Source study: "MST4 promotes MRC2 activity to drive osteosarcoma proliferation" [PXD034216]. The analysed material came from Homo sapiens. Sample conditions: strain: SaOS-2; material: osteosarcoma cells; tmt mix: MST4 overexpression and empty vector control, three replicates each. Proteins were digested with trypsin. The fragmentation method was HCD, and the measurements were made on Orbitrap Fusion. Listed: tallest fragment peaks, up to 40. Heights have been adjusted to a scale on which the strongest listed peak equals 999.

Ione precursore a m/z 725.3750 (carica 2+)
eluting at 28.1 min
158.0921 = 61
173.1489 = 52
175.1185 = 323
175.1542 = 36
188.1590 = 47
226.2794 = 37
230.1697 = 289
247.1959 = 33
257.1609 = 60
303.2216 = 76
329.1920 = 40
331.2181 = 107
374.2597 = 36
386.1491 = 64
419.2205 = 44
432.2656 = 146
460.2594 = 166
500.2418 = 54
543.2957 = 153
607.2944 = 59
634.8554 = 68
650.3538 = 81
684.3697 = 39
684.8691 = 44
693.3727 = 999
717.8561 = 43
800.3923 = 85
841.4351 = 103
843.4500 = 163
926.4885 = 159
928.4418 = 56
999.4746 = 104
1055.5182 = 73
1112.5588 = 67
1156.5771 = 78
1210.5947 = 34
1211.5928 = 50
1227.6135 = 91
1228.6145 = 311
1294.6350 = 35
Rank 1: [TMT6plex]-TEM[Oxidation]PC[Carbamidomethyl]QALVR [90%]
Mods: a TMT 6/10/11-plex tag on the N-terminus, oxidation on M3 and carbamidomethylation on C5
Theoretical neutral mass: 1448.7319 Da
Precursor error: +2.5 ppm
Backbone bonds with an ion: 4 of 9
Source protein: Cytoskeleton-associated protein 5 (CKAP5, Q14008)
Measured neutral mass: 1448.735 Da
Residues the ladder does not order: P4-V9
Marked peaks:
| m/z | ion |
|---|---|
| 158.0921 | y1-NH3 |
| 175.1185 | y1 |
| 230.1697 | cleaved tag |
| 257.1609 | y2-NH3 |
| 303.2216 | a1 |
| 331.2181 | b1 |
| 386.1491 | internal PC[Carbamidomethyl]Q |
| 432.2656 | a2 |
| 460.2594 | b2 |
| 543.2957 | b3-CH4SO |
| 607.2944 | b3 |
| 693.3727 | prec-CH4SO++ |
| 843.4500 | y7 |
| 926.4885 | y8-CH4SO |
| 928.4418 | b6-CH4SO |
| 999.4746 | b7-CH4SO |
| 1112.5588 | b8-CH4SO |